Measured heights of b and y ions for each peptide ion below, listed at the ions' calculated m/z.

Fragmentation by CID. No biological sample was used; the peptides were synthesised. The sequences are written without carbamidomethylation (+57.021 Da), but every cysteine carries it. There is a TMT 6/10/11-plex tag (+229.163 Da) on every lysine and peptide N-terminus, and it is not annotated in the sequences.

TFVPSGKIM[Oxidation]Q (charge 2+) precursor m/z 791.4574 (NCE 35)
{331.218, 0.09} b1
{478.286, 0.45} b2
{577.355, 1.00} b3
{588.363, 0.18} b7^2+
{644.905, 0.18} b8^2+
{718.423, 0.64} b9^2+
{761.440, 0.18} b5
{1005.560, 0.82} y7

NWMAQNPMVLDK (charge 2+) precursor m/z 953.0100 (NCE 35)
{344.213, 0.16} b1
{376.276, 0.71} y1
{491.303, 0.15} y2
{523.299, 0.01} y7^2+
{530.292, 0.26} b2
{587.329, 0.02} y8^2+
{604.387, 0.35} y3
{661.333, 0.42} b3
{688.367, 0.02} y10^2+
{703.455, 0.16} y4
{732.370, 0.35} b4
{781.407, 0.02} y11^2+
{834.496, 0.10} y5
{860.429, 0.52} b5
{931.548, 1.00} y6
{974.472, 0.73} b6
{1045.591, 0.39} y7
{1071.524, 0.04} b7
{1173.650, 0.17} y8
{1202.565, 0.15} b8
{1244.687, 0.37} y9
{1301.633, 0.23} b9
{1375.728, 0.22} y10
{1414.717, 0.16} b10
{1529.744, 0.50} b11
{1561.807, 0.11} y11

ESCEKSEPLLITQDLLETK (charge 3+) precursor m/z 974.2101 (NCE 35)
{359.213, 0.03} b1
{376.276, 0.12} y1
{446.245, 0.01} b2
{477.323, 0.26} y2
{546.792, 0.04} b5^2+
{588.837, 0.07} y8^2+
{590.308, 0.07} b6^2+
{606.366, 0.34} y3
{645.379, 0.03} y9^2+
{654.829, 0.58} b7^2+
{701.921, 0.02} y10^2+
{703.355, 0.12} b8^2+
{719.450, 0.34} y4
{735.318, 0.05} b4
{759.897, 0.61} b9^2+
{806.990, 0.05} y12^2+
{816.439, 0.72} b10^2+
{832.534, 0.32} y5
{872.981, 0.64} b11^2+
{915.027, 0.10} y14^2+
{923.505, 0.21} b12^2+
{947.561, 0.28} y6
{987.535, 0.09} b13^2+
{1045.048, 1.00} b14^2+
{1075.620, 0.17} y7
{1092.576, 0.05} b5
{1093.656, 0.08} y15^2+
{1101.590, 0.37} b15^2+
{1158.132, 0.24} b16^2+
{1176.667, 0.50} y8
{1179.608, 0.03} b6
{1222.653, 0.35} b17^2+
{1238.193, 0.03} y17^2+
{1273.177, 0.18} b18^2+
{1281.709, 0.11} y18^2+
{1289.751, 0.26} y9
{1308.651, 0.19} b7
{1402.835, 0.10} y10
{1515.920, 0.02} y11
{1518.787, 0.05} b9
{1612.972, 0.18} y12
{1631.871, 0.05} b10
{1744.956, 0.05} b11
{1829.047, 0.01} y14
{1846.003, 0.02} b12

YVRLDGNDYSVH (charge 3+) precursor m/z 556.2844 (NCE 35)
{156.077, 0.01} y1
{253.124, 0.01} y4^2+
{255.145, 0.01} y2
{324.705, 0.01} b3^2+
{367.659, 0.02} y6^2+
{381.247, 0.01} b4^2+
{393.234, 0.02} b1
{396.170, 0.01} y7^2+
{438.761, 0.29} b5^2+
{467.271, 0.02} b6^2+
{492.302, 0.01} b2
{505.241, 0.09} y4
{510.225, 0.06} y9^2+
{524.293, 0.11} b7^2+
{581.806, 0.35} b8^2+
{620.267, 0.01} y5
{637.810, 0.02} y11^2+
{648.403, 0.03} b3
{663.338, 0.09} b9^2+
{706.854, 0.61} b10^2+
{734.310, 0.05} y6
{756.388, 1.00} b11^2+
{791.332, 0.07} y7
{933.536, 0.01} b6